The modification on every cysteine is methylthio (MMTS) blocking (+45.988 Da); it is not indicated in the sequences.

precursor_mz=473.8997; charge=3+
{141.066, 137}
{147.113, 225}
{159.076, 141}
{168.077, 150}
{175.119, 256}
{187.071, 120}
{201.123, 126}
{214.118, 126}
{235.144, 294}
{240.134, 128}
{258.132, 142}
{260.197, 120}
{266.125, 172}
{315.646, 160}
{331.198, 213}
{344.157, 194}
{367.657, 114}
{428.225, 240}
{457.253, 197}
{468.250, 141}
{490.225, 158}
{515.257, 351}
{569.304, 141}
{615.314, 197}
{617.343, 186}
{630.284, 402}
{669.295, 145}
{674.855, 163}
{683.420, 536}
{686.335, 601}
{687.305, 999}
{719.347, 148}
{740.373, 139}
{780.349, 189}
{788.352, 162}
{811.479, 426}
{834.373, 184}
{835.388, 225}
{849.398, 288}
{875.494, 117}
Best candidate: QKLDFTGN[Deamidated]SSGHK (secure, 99%)
Mass error: -1.2 ppm
Explained intensity: 38%
Bonds covered: 6 of 12
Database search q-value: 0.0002
Taxon: Mus musculus
Marked peaks: y1 at 147.113, b2-NH3 at 240.134, y5 2+ at 258.132, y6 2+ at 315.646, y7 2+ at 344.157, y4 at 428.225, b4-NH3 at 468.250, y5 at 515.257, b5-NH3 at 615.314, y6 at 630.284, y7-H2O at 669.295, y7 at 687.305, y8 at 788.352

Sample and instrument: Derived from Mus musculus. The peptides come from proteins digested with trypsin. Fragmentation type: HCD.